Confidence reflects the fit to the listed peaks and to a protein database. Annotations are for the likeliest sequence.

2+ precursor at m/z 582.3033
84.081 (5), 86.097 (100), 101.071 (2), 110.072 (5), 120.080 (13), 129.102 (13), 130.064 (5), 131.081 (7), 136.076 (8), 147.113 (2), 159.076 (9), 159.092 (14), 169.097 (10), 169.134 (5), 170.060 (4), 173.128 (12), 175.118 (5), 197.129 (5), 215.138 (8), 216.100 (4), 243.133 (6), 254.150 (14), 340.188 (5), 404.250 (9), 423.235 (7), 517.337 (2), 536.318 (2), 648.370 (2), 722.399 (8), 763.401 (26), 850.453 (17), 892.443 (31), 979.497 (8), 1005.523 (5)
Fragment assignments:
m/z 147.113: y_1
m/z 404.250: y_4
m/z 517.337: y_5
m/z 648.370: y_6
m/z 763.401: y_7
m/z 892.443: y_8
m/z 1005.523: y_9
m/z 159.076: b_2
m/z 129.102: y_1-18
m/z 254.150: b_3-18
m/z 131.081: a_2
m/z 215.138: int. LE-28
m/z 243.133: int. LE
m/z 84.081: K-17 immonium
m/z 86.097: L/I immonium
Best match: ASLEDMLGSIK
Confidence: 0.99
Other contenders: none close
Modifications: none | Elemental formula: C49H86N12O18S | Bond coverage: 7 of 10 | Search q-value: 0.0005 | Observed mass: 1162.592 Da | Order not fixed by the main ion series: A1-S2, G8-I10

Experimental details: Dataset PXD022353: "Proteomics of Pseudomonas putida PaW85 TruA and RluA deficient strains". Organism(s): Pseudomonas putida KT2440. Sample conditions: strain: PaW85 (KT2440 isogenic); material: whole cells; genotype: truA deletion; medium: M9 glucose + casamino acids; time: mid-log phase. Digestion protease: trypsin. For these measurements the instrument was LTQ Orbitrap XL.